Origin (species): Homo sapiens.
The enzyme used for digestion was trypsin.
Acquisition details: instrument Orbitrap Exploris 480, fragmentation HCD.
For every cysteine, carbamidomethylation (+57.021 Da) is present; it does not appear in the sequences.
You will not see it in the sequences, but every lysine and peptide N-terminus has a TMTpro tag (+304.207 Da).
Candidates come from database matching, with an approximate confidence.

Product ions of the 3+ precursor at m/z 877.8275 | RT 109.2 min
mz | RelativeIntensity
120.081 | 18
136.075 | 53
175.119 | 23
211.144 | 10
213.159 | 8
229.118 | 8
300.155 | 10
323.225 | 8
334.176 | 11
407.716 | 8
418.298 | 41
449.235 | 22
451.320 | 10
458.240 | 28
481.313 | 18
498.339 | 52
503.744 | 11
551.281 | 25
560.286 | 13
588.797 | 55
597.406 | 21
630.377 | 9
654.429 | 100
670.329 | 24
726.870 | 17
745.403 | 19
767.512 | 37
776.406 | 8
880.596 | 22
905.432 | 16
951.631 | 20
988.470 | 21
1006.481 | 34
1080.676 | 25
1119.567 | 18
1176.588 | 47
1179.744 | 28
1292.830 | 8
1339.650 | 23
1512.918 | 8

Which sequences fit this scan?
  LPDDCTIGYIVEALLGVPLIR (prob. 0.99)

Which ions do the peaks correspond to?
| m/z | ion |
|---|---|
| 136.08 | imm Y |
| 175.12 | y1 |
| 211.14 | PL internal |
| 213.16 | IV internal |
| 229.12 | VE internal |
| 300.16 | VEA internal |
| 334.18 | IGY internal |
| 418.30 | b1 |
| 481.31 | y4-NH3 |
| 498.34 | y4 |
| 597.41 | y5 |
| 630.38 | b3 |
| 654.43 | y6 |
| 745.40 | b4 |
| 767.51 | y7 |
| 880.60 | y8 |
| 905.43 | b5 |
| 951.63 | y9 |
| 988.47 | b6-H2O |
| 1006.48 | b6 |
| 1080.68 | y10 |
| 1119.57 | b7 |
| 1176.59 | b8 |
| 1179.74 | y11 |
| 1292.83 | y12 |
| 1339.65 | b9 |
| 1512.92 | y14 |

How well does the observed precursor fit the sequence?
-2.7 ppm, based on a calculated m/z of 877.8299.

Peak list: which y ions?
y1, y4, y5, y6, y7, y8, y9, y10, y11, y12 and y14.

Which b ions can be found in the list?
b1, b3, b4, b5, b6, b7, b8 and b9.